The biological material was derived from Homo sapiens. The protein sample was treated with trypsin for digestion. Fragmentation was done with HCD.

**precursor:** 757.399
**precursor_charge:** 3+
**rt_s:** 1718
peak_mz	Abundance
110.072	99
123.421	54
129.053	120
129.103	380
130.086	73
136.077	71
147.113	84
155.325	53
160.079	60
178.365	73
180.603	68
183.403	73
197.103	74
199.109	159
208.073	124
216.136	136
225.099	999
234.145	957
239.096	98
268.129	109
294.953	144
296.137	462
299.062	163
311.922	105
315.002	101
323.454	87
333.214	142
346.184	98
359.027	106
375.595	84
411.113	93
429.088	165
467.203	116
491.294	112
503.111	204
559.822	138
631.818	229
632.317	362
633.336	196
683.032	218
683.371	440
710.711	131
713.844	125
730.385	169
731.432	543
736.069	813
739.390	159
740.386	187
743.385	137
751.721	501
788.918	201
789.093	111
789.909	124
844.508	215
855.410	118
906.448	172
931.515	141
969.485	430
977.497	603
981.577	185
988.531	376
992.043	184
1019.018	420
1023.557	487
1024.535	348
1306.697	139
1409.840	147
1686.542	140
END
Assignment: SHANGVKPDVM[Oxidation]HHISTPLVSK
Estimated confidence: almost certain
Alternatives: none in contention
Chemical formula: C98H160N30O30S
Backbone bonds with an ion: 14 of 20
Source protein: E3 ubiquitin-protein ligase pellino homolog 3 (PELI3, Q8N2H9)
Residues: 98-118
Fragment assignments:
| m/z | ion |
|---|---|
| 110.072 | H immonium |
| 129.103 | y1-H2O |
| 130.086 | y1-NH3 |
| 147.113 | y1 |
| 197.103 | a2 |
| 199.109 | int(TP) |
| 216.136 | y2-H2O |
| 225.099 | b2 |
| 234.145 | y2 |
| 296.137 | b3 |
| 333.214 | y3 |
| 467.203 | b5 |
| 491.294 | y9++ |
| 559.822 | y10++ |
| 633.336 | y11++ |
| 713.844 | b13++ |
| 731.432 | y7 |
| 736.069 | p-CH4SO+++ |
| 740.386 | y13++ |
| 751.721 | p-NH3+++ |
| 788.918 | y14++ |
| 844.508 | y8 |
| 855.410 | b16-H2O++ |
| 906.448 | b9 |
| 969.485 | b18++ |
| 981.577 | y9 |
| 1019.018 | b19++ |
| 1023.557 | y19++ |